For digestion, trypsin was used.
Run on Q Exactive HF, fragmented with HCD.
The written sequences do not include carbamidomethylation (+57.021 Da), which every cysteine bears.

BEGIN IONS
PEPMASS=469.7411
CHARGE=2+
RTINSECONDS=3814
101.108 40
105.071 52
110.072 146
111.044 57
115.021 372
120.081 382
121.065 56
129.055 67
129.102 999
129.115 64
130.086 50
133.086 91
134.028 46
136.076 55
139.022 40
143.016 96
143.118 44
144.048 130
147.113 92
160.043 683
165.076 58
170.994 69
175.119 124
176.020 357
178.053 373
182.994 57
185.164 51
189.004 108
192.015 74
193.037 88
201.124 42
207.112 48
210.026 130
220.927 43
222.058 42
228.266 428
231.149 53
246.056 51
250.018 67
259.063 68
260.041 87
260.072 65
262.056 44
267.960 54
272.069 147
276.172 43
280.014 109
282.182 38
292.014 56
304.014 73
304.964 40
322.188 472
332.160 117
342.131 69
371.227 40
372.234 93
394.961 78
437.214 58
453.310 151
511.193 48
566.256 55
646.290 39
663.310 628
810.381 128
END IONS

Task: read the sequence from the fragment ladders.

Taking the precursor at m/z 469.7411 with its charge of 2+, we get a neutral mass of 937.468 Da.

Stepping through the y ions from the C-terminus, beginning from water plus a proton (19.018):
y1 175.119: +156.101 = R
y2 322.188: +147.069 = F
y3 437.214: +115.026 = D
y4 566.256: +129.042 = E
y5 663.310: +97.054 = P
y6 810.381: +147.071 = F
MH+ minus the last y ion: 128.09 = K

Peptide match KFPEDFR; calc. mass 937.466 Da.

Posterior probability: 0.99
Matched peaks:
101.11	a1
120.08	immonium F
129.12	immonium R
175.12	y1
276.17	b2
322.19	y2
332.16	y5++
342.13	int PED
437.21	y3
566.26	y4
646.29	y5-NH3
663.31	y5
810.38	y6